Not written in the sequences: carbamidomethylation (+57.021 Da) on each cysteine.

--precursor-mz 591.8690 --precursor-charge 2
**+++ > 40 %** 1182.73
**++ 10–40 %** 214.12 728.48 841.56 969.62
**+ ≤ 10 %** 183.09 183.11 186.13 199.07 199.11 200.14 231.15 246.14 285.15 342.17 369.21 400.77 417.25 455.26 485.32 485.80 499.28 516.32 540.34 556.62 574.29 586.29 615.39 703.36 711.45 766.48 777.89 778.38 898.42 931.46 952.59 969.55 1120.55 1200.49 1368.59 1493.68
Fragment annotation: {"417.25": "y3 +NRK", "516.32": "y4 +V", "615.39": "y5 +V", "728.48": "y6 +L", "841.56": "y7 +L", "969.62": "y8 +Q", "485.32": "y8++", "214.12": "b2 +NV", "342.17": "b3 +Q", "455.26": "b4 +L", "766.48": "b7 +LVV", "711.45": "y6-NH3", "952.59": "y8-NH3", "186.13": "a2", "1182.73": "prec"}
Proposed sequence: NVQLLVVNRK
Estimated probability: 99%
Mods: none; Precursor error: -0.8 ppm; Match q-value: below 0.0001; Precursor neutral mass: 1181.723 Da

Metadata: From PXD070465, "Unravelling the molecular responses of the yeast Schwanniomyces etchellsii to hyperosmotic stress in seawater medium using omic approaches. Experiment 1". Recorded for this sample: organism: Schwanniomyces etchellsii; strain: CECT 11406; material: yeast cells. Enzymatic digestion was performed using trypsin. Acquisition was done on TripleTOF 6600+.